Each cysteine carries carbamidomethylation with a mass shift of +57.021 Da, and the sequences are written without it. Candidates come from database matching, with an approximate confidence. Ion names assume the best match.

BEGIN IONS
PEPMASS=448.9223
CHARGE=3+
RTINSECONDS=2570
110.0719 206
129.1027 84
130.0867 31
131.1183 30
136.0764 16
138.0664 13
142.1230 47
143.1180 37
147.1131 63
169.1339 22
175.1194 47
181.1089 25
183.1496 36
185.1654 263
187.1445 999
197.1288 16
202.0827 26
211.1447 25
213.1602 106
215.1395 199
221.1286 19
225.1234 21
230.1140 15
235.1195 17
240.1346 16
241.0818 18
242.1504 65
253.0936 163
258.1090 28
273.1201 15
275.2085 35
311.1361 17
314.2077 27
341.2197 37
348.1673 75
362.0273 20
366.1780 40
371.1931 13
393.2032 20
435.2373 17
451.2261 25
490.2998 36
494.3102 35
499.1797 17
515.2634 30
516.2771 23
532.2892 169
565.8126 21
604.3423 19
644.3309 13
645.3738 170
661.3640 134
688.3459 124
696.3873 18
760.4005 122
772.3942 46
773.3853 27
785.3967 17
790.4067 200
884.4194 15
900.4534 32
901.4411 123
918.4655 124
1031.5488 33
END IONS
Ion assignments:
147.1131: y1
275.2085: y2
490.2998: y4
604.3423: y5
661.3640: y6
790.4067: y7
918.4655: y8
1031.5488: y9
516.2771: y9²⁺
565.8126: y10²⁺
215.1395: b2
314.2077: b3
129.1027: y1-H2O
130.0867: y1-NH3
644.3309: y6-NH3
772.3942: y7-H2O
773.3853: y7-NH3
900.4534: y8-H2O
901.4411: y8-NH3
451.2261: y8-NH3²⁺
197.1288: b2-H2O
187.1445: a2
185.1654: int(IV-CO)
202.0827: int(NS)
213.1602: int(IV)
230.1140: int(QE-CO)
242.1504: int(LQ)
258.1090: int(QE)
341.2197: int(VLQ)
371.1931: int(LQE)
Ranked matches:
#1 TIVLQEGNSQKK 99%
PTMs: none
Elemental formula: C57H101N17O20
Theoretical neutral mass: 1343.7409 Da
Error: +3.1 ppm
Protein match: Kinetochore protein Nuf2 (NUF2, Q9BZD4)
Organism: Homo sapiens
Precursor neutral mass: 1343.745 Da

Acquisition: The biological material was derived from Homo sapiens. Sample details: strain: HEK293T; material: cells; method: Q Exactive, data-dependent MS/MS. Protein cleavage by trypsin. Fragmentation was carried out by HCD.